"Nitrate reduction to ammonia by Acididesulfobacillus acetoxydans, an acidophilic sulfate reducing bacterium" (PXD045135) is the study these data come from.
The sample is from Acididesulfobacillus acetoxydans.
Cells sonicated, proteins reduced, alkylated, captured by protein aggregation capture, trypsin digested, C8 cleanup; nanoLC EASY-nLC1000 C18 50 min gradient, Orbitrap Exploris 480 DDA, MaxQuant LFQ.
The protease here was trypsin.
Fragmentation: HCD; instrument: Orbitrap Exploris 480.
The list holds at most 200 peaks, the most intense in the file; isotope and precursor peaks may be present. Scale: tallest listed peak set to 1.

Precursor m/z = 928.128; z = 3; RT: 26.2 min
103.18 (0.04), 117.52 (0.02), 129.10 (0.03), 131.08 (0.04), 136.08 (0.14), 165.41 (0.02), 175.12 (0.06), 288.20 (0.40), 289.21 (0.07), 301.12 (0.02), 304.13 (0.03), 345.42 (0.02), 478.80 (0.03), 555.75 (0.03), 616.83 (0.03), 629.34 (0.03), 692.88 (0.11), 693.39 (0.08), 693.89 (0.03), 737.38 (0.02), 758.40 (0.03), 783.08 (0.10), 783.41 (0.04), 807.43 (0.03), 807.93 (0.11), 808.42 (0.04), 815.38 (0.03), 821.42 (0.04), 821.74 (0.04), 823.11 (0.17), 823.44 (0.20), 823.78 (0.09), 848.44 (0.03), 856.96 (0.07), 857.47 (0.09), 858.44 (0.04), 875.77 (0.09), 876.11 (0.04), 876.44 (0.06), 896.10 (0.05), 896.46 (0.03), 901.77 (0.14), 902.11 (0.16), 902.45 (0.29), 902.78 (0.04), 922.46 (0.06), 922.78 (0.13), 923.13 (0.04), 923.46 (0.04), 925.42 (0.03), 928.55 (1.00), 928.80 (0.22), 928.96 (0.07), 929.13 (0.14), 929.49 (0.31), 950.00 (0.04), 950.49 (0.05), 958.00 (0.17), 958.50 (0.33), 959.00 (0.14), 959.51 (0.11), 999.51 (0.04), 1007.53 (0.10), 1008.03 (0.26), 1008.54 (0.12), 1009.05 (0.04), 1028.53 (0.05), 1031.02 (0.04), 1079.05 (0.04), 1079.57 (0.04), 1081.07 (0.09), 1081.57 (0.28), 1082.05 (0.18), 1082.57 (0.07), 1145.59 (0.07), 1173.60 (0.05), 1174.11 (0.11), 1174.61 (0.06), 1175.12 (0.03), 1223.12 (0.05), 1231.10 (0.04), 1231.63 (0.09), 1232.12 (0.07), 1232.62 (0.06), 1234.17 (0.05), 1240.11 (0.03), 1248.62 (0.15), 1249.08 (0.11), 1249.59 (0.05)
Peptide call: GTYDGQFVW[+15.9949]VNDKANDRIGQVDLR
Match confidence: weak
Runners-up: n/a
Precursor neutral mass: 2781.362 Da
Fragment matches: a2+ (131.08), imm Y (136.08), y1+ (175.12), y2+ (288.20), y2+ isotope (289.21), internal DGQ (301.12), b3-H2O+ (304.13), y8++ (478.80), y12++ (692.88), y14++ (807.43), y15-NH3++ (848.44), y15++ (856.96), y15++ isotope (857.47), parent-NH3+++ (922.46), y16++ (958.00), y16++ isotope (958.50), y16++ 2nd isotope (959.00), y17++ (1007.53), y18++ (1081.07), y20++ (1173.60), y20++ isotope (1174.11), y20++ 2nd isotope (1174.61), y20++ 3rd isotope (1175.12), y21++ (1231.10)